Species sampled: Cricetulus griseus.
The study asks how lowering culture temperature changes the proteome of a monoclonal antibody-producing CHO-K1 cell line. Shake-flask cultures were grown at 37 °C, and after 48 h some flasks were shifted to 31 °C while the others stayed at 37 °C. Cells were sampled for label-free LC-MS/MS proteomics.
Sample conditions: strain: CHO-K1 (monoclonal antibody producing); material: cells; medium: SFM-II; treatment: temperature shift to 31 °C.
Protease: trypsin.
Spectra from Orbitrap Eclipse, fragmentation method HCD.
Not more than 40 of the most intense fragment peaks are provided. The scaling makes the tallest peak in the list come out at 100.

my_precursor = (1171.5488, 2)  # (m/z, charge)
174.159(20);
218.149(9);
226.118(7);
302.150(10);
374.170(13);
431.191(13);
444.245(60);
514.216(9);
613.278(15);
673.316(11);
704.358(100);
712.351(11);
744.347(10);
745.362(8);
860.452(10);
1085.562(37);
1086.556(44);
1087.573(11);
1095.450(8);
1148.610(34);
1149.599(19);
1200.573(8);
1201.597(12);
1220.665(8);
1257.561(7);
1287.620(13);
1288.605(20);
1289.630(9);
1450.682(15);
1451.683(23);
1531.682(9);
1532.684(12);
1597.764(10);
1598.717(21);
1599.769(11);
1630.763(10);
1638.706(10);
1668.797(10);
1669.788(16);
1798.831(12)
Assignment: GPFELEAFYSDPQGVPYPEAK selected as M+1, fairly confident
PTMs: none
Matched intensity: 54%
Bond coverage: 12 of 20
Peaks accounted for: 218.149 y2 | 226.118 PQ internal | 302.150 b3 | 374.170 PFE internal | 431.191 b4 | 444.245 y4 | 673.316 b6 | 704.358 y6 | 744.347 b7 | 860.452 y8 | 1085.562 y10 | 1200.573 y11 | 1287.620 y12 | 1450.682 y13 | 1451.683 y13 iso1 | 1597.764 y14 | 1668.797 y15 | 1669.788 y15 iso1